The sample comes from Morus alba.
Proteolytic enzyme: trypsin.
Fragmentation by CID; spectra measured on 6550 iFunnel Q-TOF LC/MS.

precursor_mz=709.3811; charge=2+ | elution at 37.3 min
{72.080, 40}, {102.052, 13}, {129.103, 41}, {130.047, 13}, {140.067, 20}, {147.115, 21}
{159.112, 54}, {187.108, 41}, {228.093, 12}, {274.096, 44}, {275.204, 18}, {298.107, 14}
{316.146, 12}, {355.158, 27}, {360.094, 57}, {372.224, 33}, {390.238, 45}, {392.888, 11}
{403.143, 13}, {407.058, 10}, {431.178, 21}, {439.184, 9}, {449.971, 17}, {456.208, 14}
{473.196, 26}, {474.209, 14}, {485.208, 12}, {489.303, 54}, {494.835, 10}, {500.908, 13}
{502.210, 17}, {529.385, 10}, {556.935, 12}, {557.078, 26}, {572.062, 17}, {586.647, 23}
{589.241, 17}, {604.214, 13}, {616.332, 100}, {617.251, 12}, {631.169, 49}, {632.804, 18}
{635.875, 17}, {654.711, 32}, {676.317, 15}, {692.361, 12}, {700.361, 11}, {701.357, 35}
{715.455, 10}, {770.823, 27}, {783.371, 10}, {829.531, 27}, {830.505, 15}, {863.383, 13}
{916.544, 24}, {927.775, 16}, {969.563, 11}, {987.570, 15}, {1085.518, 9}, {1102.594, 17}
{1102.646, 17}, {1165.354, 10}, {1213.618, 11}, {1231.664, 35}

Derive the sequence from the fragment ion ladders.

A neutral mass of 1416.748 Da follows from the precursor at m/z 709.3811 with charge 2+.

y ions read from the C-terminal end; the starting point is water plus a proton (19.018):
y1 147.115: +128.097 = K
y2 275.204: +128.089 = K
y3 390.238: +115.034 = D
y4 489.303: +99.065 = V
y? 916.544: +427.241 = a gap, left open
y? 987.570: +71.026 = A
y? 1102.594: +115.024 = D
Going from the last y ion to the whole peptide (MH+): 315.16 = a gap, left open

b series, read from the N-terminus, starting from a proton (1.007):
b2 187.108: +186.101 = a mass that would fit S + V
b3 316.146: +129.038 = E
b4 431.178: +115.032 = D
b5 502.210: +71.032 = A
b6 589.241: +87.031 = S

Joining the ladders at b 589.241 and y 489.303: 340.22 = a gap, left open

Reading, N- to C-terminus: (186.101 Da)EDAS(340.22 Da)VDKK (unresolved stretches are given as masses).

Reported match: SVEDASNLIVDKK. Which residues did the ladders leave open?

- SV: calculated 186.100, observed 186.101
- NLI: calculated 340.211, observed 340.22
The whole peptide comes to 1416.746 Da, against 1416.748 measured.

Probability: 99%
Peaks accounted for: V immonium at 72.080 | y1-H2O at 129.103 | y1 at 147.115 | a2 at 159.112 | b2 at 187.108 | y2 at 275.204 | b3 at 316.146 | y3-H2O at 372.224 | y3 at 390.238 | int EDAS at 403.143 | b4 at 431.178 | y4 at 489.303 | b5 at 502.210 | b6 at 589.241 | y11^2 at 616.332 | prec-H2O^2 at 700.361 | y8 at 916.544 | y9-H2O at 969.563 | y9 at 987.570 | y10 at 1102.594 | y11-H2O at 1213.618 | y11 at 1231.664